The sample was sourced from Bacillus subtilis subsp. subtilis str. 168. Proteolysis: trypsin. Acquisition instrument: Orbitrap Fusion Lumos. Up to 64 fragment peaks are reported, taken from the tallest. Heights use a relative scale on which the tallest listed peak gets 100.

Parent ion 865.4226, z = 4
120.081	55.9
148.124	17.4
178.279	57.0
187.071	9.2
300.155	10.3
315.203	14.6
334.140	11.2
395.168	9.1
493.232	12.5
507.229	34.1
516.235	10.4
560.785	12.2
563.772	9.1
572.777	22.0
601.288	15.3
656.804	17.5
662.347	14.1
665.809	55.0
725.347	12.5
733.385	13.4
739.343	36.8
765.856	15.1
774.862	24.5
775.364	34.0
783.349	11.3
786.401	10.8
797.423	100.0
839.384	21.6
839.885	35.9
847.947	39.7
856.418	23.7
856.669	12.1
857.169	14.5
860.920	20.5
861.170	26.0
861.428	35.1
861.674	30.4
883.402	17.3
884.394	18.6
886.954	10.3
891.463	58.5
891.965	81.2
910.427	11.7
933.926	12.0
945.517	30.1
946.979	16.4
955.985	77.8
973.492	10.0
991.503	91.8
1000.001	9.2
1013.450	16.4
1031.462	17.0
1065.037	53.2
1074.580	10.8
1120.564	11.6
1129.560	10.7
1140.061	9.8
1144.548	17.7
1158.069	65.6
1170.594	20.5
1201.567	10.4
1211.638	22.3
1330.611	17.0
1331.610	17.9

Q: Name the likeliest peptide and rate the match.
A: EGHAIM(+15.99)AGTFLGEFAESTPWVHLDIAGTATANK - 95%

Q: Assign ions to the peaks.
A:
- 120.081: Imm-F
- 187.071: b2
- 300.155: int. LGE
- 334.140: int. GEF
- 395.168: b4
- 507.229: b10-H2O++
- 516.235: b10++
- 563.772: b11-H2O++
- 572.777: b11++
- 601.288: b12++
- 656.804: b13-H2O++
- 662.347: y7
- 665.809: b13++
- 733.385: y8
- 739.343: b14++
- 765.856: b15-H2O++
- 774.862: b15++
- 775.364: b15++ iso1
- 783.349: b8
- 797.423: y15++
- 839.384: b16++
- 839.885: b16++ iso1
- 847.947: y16++
- 860.920: prec-H2O++++
- 861.170: prec-NH3++++
- 861.428: prec-NH3++++ iso1
- 861.674: prec-NH3++++ iso2
- 884.394: b9
- 891.463: y17++
- 891.965: y17++ iso1
- 946.979: y18-H2O++
- 955.985: y18++
- 991.503: y19++
- 1013.450: b10-H2O
- 1031.462: b10
- 1065.037: y20++
- 1074.580: y11
- 1129.560: y21++
- 1144.548: b11
- 1158.069: y22++
- 1201.567: b12
- 1211.638: y12
- 1330.611: b13
- 1331.610: b13 iso1

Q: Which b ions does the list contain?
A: b2, b4, b8, b9, b10, b11, b12, b13, b14, b15 and b16.

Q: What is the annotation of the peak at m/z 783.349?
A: m/z 783.349: b8, the first 8 residues (EGHAIMAG), charge 1+.

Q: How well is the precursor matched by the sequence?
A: The error is 0.0 ppm, given a calculated m/z of 865.4226.